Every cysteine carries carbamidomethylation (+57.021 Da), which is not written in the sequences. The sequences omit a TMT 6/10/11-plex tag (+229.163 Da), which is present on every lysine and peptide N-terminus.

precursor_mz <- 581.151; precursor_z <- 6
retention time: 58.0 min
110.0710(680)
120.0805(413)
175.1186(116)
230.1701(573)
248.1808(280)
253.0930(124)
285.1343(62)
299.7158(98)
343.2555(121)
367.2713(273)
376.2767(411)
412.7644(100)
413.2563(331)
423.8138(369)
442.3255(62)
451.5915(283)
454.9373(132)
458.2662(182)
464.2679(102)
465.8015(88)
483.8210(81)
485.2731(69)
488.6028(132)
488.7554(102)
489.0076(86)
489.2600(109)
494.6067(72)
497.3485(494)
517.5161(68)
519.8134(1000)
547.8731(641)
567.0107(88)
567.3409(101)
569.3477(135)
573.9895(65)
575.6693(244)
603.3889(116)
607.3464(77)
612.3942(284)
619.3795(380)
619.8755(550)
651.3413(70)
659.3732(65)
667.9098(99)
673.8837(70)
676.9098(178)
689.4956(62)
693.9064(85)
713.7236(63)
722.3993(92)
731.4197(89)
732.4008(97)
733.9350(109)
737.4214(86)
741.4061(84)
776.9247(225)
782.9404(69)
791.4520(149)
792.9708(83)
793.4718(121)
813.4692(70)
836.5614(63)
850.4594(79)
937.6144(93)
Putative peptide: LVRPEVDVM[+15.9949]CTAFHDNEETFLKK (probable)
Mods: oxidation on M9
Calculated mass: 3480.8354 Da
Protein match: Albumin (ALB, P02768)
Neutral mass: 3480.862 Da
Order not fixed by the main ion series: P4-E5, V6-D7, M9-H14
Ion assignments:
110.0710(680) <imm H>
120.0805(413) <imm F>
175.1186(116) <unassigned>
230.1701(573) <cleaved tag>
248.1808(280) <unassigned>
253.0930(124) <int. HD>
285.1343(62) <int. FH>
299.7158(98) <b3++>
343.2555(121) <b1>
367.2713(273) <y2++>
376.2767(411) <y1>
412.7644(100) <b5++>
413.2563(331) <unassigned>
423.8138(369) <y3++>
442.3255(62) <b2>
451.5915(283) <unassigned>
454.9373(132) <unassigned>
458.2662(182) <unassigned>
464.2679(102) <unassigned>
465.8015(88) <unassigned>
483.8210(81) <unassigned>
485.2731(69) <unassigned>
488.6028(132) <unassigned>
488.7554(102) <unassigned>
489.0076(86) <unassigned>
489.2600(109) <unassigned>
494.6067(72) <unassigned>
497.3485(494) <y4++>
517.5161(68) <unassigned>
519.8134(1000) <b7++>
547.8731(641) <y5++>
567.0107(88) <unassigned>
567.3409(101) <unassigned>
569.3477(135) <b8++>
573.9895(65) <unassigned>
575.6693(244) <unassigned>
603.3889(116) <y6-H2O++>
607.3464(77) <unassigned>
612.3942(284) <y6++>
619.3795(380) <unassigned>
619.8755(550) <unassigned>
651.3413(70) <unassigned>
659.3732(65) <unassigned>
667.9098(99) <y7-H2O++>
673.8837(70) <unassigned>
676.9098(178) <y7++>
689.4956(62) <unassigned>
693.9064(85) <unassigned>
713.7236(63) <unassigned>
722.3993(92) <unassigned>
731.4197(89) <unassigned>
732.4008(97) <unassigned>
733.9350(109) <y8++>
737.4214(86) <unassigned>
741.4061(84) <unassigned>
776.9247(225) <unassigned>
782.9404(69) <y9-NH3++>
791.4520(149) <y9++>
792.9708(83) <unassigned>
793.4718(121) <unassigned>
813.4692(70) <unassigned>
836.5614(63) <unassigned>
850.4594(79) <unassigned>
937.6144(93) <unassigned>

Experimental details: Organism: Homo sapiens. The study screens proteins in lower extremity arteries from patients with type 2 diabetes and from non-diabetic controls to find therapeutic targets for diabetic vascular complications. Three diabetic and three control artery samples, obtained at amputation, were labelled with a 6-plex TMT and measured together in repeated injections. Conditions of this sample: material: lower extremity artery. The digestion used trypsin. Setup: TripleTOF 5600, HCD.